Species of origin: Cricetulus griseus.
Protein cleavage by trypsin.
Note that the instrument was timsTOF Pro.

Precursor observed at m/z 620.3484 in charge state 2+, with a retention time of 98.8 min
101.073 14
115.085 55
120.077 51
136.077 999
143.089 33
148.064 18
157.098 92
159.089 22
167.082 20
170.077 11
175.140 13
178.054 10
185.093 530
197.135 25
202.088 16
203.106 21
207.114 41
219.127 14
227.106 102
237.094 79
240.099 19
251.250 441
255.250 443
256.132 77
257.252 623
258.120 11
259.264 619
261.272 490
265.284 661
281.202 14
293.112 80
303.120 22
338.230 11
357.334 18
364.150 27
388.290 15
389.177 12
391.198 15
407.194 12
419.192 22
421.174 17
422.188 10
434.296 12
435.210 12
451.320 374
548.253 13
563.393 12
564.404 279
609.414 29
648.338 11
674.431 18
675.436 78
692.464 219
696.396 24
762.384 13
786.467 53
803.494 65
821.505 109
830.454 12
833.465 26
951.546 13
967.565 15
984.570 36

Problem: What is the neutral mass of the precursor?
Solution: 1238.682 Da, obtained as 2 × (m/z − 1.00728).

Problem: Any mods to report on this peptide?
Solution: Yes, as follows: acetylation on the N-terminus and a TMTpro tag on K8.

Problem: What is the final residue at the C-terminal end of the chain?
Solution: Lysine, K.

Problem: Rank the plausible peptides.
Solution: (+42.01)-AAAYEQLK(+304.21), confident, 99%

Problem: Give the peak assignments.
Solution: 451.320 -> y1; 564.404 -> y2; 692.464 -> y3; 821.505 -> y4; 984.570 -> y5; 185.093 -> b2; 256.132 -> b3; 419.192 -> b4; 434.296 -> y1-NH3; 675.436 -> y3-NH3; 803.494 -> y4-H2O; 167.082 -> b2-H2O; 157.098 -> a2; 391.198 -> a4; 293.112 -> YE internal; 364.150 -> AYE internal; 421.174 -> YEQ internal; 136.077 -> immonium Y